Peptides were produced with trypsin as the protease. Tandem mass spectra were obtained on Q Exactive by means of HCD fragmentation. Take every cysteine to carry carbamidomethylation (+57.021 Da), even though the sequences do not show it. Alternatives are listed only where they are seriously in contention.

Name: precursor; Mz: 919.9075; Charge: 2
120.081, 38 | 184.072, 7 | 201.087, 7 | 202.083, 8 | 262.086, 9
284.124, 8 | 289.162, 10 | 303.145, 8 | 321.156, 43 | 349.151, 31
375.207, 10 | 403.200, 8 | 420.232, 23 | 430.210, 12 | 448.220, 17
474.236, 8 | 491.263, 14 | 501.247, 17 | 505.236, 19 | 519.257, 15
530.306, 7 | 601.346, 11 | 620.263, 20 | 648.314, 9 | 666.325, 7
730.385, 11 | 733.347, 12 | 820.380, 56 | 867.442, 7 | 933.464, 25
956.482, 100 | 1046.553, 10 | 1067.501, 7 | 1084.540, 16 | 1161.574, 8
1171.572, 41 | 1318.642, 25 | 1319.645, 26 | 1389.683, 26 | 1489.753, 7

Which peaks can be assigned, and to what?
289.162 = y2 +NR, 505.236 = y4 +SE, 620.263 = y5 +D, 733.347 = y6 +L, 820.380 = y7 +S, 933.464 = y8 +L, 1046.553 = y9 +L, 1161.574 = y10 +D, 201.087 = b2 +EA, 284.124 = b3-H2O

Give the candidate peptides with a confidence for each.
EATCTDDLLSLDSENR
Estimated probability: 0.99

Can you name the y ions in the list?
y2, y4, y5, y6, y7, y8, y9 and y10.

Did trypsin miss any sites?
Missed sites: 0.

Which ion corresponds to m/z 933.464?
That's y8 at m/z 933.464, in other words the last 8 residues (LSLDSENR), charge 1+.